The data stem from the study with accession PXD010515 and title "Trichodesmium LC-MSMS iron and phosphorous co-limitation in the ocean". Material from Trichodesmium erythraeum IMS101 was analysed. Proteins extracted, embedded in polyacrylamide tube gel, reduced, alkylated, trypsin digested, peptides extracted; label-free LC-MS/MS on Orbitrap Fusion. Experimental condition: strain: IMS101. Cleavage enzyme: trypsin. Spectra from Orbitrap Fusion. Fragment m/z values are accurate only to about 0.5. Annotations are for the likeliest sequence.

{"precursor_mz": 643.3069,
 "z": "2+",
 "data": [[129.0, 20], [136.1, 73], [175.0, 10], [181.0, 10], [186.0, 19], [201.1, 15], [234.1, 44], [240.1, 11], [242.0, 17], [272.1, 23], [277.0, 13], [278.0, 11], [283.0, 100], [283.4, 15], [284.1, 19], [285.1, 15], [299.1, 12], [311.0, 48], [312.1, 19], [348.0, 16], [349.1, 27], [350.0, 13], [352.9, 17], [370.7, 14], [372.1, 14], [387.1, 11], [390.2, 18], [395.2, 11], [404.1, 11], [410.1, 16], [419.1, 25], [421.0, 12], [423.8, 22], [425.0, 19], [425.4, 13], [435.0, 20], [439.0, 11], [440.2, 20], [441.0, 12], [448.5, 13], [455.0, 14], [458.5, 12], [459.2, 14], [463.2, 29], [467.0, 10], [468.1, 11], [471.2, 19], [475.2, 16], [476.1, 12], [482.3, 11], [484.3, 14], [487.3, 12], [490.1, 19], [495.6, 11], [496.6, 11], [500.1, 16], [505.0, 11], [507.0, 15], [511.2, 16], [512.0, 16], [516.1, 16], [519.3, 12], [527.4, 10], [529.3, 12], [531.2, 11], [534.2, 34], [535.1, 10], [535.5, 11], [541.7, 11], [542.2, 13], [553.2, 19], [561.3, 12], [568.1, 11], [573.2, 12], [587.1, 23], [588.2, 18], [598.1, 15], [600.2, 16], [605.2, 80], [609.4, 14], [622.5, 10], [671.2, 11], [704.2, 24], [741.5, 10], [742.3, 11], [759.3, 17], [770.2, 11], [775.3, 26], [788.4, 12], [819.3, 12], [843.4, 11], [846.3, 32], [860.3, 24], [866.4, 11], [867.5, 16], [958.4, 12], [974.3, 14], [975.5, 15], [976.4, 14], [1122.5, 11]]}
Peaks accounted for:
| m/z | ion |
|---|---|
| 234.1 | y_2 |
| 349.1 | y_3 |
| 463.2 | y_5 |
| 534.2 | y_6 |
| 605.2 | y_7 |
| 704.2 | y_8 |
| 775.3 | y_9 |
| 846.3 | y_10 |
| 423.8 | y_10^2 |
| 975.5 | y_11 |
| 1122.5 | y_12 |
| 311.0 | b_2 |
| 440.2 | b_3 |
| 511.2 | b_4 |
| 129.0 | y_1-H2O |
| 958.4 | y_11-NH3 |
| 283.0 | a_2 |
| 535.1 | y_6+i |
Best candidate: YFEAAVAAGGN(+0.98)SK (confidence 98%)
PTMs: deamidation on N11
Matched intensity: 32%
Backbone bonds with an ion: 10 of 12
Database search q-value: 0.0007
Protein match: Aspartyl/glutamyl-tRNA(Asn/Gln) amidotransferase subunit B (gatB, Q10XY9)
Protein's organism: Trichodesmium erythraeum
Residues the ladder does not order: S12-K13